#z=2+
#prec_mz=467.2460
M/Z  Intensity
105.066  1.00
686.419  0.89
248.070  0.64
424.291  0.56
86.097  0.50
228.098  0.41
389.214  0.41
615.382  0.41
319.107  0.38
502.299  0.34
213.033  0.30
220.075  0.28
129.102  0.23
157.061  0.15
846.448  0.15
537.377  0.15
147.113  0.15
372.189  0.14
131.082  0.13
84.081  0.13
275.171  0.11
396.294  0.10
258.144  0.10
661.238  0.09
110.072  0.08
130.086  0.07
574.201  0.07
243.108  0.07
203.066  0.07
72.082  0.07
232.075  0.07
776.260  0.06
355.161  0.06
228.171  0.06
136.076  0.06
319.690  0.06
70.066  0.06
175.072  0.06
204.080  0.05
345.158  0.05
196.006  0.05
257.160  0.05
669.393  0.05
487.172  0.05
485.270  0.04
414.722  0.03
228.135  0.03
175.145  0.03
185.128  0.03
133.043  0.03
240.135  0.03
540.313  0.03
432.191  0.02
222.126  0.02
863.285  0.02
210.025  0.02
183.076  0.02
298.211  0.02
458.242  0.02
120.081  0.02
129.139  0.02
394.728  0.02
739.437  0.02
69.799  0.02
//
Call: SC(+57.02)ALINQK (confidence 99%)
Chemical formula: C38H68N12O13S
Calculated monoisotopic mass: 932.4750 Da
Backbone bonds with an ion: 7 of 7
Observed mass: 932.477 Da
Stretches of unproven order: none
Assigned peaks: Imm-K-NH3 at 84.081, Imm-L/I at 86.097, y1-H2O at 129.102, y1-NH3 at 130.086, Imm-C(cam) at 133.043, y1 at 147.113, int AL at 185.128, int C(+57.02)A-CO at 204.080, a2 at 220.075, int IN at 228.135, int C(+57.02)A at 232.075, int NQ at 243.108, b2 at 248.070, y2-H2O at 257.160, y2-NH3 at 258.144, y2 at 275.171, int ALI at 298.211, b3 at 319.107, int C(+57.02)AL at 345.158, y3-NH3 at 372.189, y3 at 389.214, b4 at 432.191, parent-H2O++ at 458.242, y4-NH3 at 485.270, y4 at 502.299, y5 at 615.382, y6-NH3 at 669.393, y6 at 686.419, y7 at 846.448

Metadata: Sample source (organism): Arabidopsis thaliana. The digest was prepared with trypsin. Acquisition instrument: Q Exactive HF. Note that fragments of known charge are reported as if singly charged.